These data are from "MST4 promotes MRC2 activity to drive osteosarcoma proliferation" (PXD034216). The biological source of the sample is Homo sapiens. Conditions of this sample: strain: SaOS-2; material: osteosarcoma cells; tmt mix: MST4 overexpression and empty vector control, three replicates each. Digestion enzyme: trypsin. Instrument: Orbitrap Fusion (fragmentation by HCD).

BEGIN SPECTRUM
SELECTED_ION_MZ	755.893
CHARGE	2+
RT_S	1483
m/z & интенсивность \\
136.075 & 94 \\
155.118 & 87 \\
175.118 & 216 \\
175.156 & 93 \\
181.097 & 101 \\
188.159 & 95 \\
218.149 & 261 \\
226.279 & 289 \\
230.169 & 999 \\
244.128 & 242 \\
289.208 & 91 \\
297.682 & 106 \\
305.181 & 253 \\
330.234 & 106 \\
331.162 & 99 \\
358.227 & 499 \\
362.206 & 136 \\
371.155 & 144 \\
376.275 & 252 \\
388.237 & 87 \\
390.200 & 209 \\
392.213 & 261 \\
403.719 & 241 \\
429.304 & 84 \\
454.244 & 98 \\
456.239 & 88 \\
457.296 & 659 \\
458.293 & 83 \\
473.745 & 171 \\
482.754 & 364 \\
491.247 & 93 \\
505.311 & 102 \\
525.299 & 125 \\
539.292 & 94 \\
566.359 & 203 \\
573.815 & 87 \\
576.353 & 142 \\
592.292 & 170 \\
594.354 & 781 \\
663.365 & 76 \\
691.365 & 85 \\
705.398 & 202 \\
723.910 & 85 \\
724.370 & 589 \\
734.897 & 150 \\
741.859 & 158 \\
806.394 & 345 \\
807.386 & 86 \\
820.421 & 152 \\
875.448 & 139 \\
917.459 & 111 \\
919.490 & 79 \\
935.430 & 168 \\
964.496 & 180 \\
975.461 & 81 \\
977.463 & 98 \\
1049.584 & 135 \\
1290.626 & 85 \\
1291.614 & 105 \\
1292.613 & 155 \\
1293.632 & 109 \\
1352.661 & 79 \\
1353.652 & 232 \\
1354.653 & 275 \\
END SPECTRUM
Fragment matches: 376.28 [y1], 505.31 [y2], 576.35 [y3], 705.40 [y4], 820.42 [y5], 919.49 [y6], 390.20 [b1], 491.25 [b2], 592.29 [b3], 691.37 [b4], 806.39 [b5], 935.43 [b6], 362.21 [a1], 663.37 [a4], 230.17 [intact tag]
Likeliest peptide: (tmt)-C(cam)TTVDEAEK(tmt) [very high]
Mods: a TMT 6/10/11-plex tag on the N-terminus, carbamidomethylation on C1 and a TMT 6/10/11-plex tag on K9
Formula: C57[13C]8H109N13[15N]2O23S
Calculated mass: 1509.7751 Da
Matched intensity: 26%
Bond coverage: 8 of 8
Protein: DENN domain-containing protein 5A (DENND5A, Q6IQ26)
Precursor neutral mass: 1509.771 Da
Order not shown by the fragments: none